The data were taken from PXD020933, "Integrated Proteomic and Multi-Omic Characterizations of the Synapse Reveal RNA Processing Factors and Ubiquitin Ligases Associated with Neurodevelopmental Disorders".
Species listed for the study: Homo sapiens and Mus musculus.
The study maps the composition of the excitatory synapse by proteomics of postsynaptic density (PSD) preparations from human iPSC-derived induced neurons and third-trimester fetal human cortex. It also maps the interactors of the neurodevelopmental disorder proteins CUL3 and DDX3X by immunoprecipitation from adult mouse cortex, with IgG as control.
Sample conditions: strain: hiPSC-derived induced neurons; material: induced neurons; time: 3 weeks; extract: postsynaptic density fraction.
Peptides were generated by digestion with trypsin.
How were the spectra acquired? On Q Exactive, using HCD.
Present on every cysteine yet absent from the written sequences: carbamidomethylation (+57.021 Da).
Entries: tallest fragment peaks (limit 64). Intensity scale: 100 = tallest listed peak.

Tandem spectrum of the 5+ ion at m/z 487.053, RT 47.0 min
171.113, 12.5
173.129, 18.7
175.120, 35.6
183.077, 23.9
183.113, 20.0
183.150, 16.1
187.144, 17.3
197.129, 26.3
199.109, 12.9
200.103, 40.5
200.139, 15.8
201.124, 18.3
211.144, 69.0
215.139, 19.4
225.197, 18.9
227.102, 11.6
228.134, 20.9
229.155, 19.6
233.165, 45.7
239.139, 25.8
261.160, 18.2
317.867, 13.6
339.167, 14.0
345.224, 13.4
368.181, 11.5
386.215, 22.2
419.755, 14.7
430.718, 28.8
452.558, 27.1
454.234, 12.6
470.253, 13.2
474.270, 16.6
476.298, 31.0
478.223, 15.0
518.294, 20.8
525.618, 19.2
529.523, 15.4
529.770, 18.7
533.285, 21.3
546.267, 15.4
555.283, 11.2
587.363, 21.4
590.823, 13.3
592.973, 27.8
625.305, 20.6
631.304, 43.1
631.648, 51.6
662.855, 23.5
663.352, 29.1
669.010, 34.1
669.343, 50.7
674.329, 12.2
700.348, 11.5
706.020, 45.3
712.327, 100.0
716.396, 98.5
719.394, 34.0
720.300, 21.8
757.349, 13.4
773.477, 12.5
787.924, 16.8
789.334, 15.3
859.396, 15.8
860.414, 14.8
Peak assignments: y1 175.120; b2-NH3 183.077; b2 200.103; y7+++ 317.867; y6++ 419.755; y7++ 476.298; y12+++ 525.618; y14+++ 592.973; y10++ 662.855; y10++ M+1 663.352; y16+++ 669.010; y16+++ M+1 669.343; y11++ 719.394; y12++ 787.924
Call: AQVQLDSDHLEEDIHRLKER
Est. probability: 99%
Mods: none | Intensity explained: 25% | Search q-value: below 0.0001